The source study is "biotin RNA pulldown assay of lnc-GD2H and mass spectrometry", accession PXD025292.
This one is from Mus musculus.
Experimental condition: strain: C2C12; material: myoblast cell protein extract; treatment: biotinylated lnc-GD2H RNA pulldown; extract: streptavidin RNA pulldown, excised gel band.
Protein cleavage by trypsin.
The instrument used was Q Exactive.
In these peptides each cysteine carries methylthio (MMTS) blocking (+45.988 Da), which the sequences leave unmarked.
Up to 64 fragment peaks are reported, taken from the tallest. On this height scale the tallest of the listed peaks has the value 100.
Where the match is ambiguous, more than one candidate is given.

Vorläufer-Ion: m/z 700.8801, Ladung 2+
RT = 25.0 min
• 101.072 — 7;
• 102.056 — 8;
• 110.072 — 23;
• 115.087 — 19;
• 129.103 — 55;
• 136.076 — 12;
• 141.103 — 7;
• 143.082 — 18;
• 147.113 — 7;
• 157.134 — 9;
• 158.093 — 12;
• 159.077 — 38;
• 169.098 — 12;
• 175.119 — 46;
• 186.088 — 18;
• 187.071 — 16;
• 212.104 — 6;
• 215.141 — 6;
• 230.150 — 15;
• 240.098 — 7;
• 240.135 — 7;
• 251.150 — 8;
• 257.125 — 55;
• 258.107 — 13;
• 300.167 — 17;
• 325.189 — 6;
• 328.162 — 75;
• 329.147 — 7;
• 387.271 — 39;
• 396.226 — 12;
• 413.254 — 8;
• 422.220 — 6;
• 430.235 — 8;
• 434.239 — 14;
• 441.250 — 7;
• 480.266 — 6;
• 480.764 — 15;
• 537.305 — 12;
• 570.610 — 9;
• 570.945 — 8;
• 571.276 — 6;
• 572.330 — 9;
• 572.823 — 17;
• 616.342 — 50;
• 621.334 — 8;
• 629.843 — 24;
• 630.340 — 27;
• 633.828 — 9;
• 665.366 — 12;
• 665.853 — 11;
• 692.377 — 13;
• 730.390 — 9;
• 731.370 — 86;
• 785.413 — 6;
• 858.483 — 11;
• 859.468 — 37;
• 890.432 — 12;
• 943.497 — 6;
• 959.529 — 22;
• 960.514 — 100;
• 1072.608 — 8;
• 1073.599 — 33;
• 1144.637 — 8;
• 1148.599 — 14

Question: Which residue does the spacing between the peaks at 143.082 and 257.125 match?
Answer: Subtraction gives 114.043, which matches the residue mass of asparagine (N) (114.043).

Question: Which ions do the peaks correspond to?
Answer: y1 = 175.12, y3 = 387.27, y5 = 616.34, y6 = 731.37, y7 = 859.47, y7++ = 430.24, y8 = 960.51, y8++ = 480.76, y9 = 1073.60, y9++ = 537.31, y10 = 1144.64, y10++ = 572.82, y11++ = 629.84, y12++ = 665.37, b2 = 143.08, b3 = 257.13, b4 = 328.16, b5 = 441.25, b8 = 785.41, y1-NH3 = 158.09, y8-NH3 = 943.50, y11-NH3++ = 621.33, b3-NH3 = 240.10, a2 = 115.09, a4 = 300.17, a5 = 413.25, prec-NH3++ = 692.38, internal-AN = 186.09, internal-IT = 215.14, internal-TK = 230.15, y11++ 13C = 630.34

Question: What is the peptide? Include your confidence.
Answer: {"AANAITKN[Deamidated]NDLVR": 0.99}

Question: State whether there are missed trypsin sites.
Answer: The peptide has 1, after K7.

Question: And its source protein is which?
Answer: Tropomodulin-3 (Tmod3, Q9JHJ0), residues 331 to 343.